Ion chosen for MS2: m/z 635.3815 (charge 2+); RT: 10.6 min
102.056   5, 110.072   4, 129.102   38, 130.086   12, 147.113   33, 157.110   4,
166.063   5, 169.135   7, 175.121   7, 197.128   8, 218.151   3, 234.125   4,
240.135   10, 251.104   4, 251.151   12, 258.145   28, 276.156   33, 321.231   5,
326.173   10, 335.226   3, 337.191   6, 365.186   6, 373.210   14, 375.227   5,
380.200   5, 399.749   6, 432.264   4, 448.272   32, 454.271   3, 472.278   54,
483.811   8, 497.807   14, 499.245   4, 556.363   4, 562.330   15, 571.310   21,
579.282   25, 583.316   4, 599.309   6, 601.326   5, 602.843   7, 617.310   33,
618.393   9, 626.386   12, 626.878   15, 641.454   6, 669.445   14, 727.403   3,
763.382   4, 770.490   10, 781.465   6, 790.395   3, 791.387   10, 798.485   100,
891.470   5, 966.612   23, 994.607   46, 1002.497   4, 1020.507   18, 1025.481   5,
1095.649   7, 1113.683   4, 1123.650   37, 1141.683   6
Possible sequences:
  RKLSAIEPVEK, probability 0.99
Formula: C56H100N16O17; Calculated monoisotopic mass: 1268.7452 Da; Matched intensity: 65%; Backbone bonds with an ion: 6 of 10; Protein match: Glutamine synthetase (glnA, O59648); Location: 363-373; Precursor neutral mass: 1268.748 Da; Order not shown by the fragments: R1-A5
Peaks accounted for:
E immonium: 102.056
y1-H2O: 129.102
y1-NH3: 130.086
y1: 147.113
int. PV-CO: 169.135
int. PV: 197.128
y2-H2O: 258.145
y2: 276.156
int. EPV: 326.173
b6^2: 335.226
y3: 375.227
b7^2: 399.749
b8^2: 448.272
y4-H2O: 454.271
y4: 472.278
b9^2: 497.807
b5: 556.363
b10^2: 562.330
y5-H2O: 583.316
y5: 601.326
b6: 669.445
a7: 770.490
b7-NH3: 781.465
b7: 798.485
a9: 966.612
b9: 994.607
y10-H2O: 1095.649
b10: 1123.650

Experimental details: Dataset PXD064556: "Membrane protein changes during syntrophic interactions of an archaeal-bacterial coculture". The study's record names Nitratidesulfovibrio vulgaris str. Hildenborough and Methanococcus maripaludis S2. Sample conditions: treatment: monoculture; material: whole cells; medium: CCMA medium, anaerobic, 37 °C; time: stationary phase. Digestion: trypsin. Fragmentation was carried out by HCD, with Orbitrap Exploris 480 as the instrument.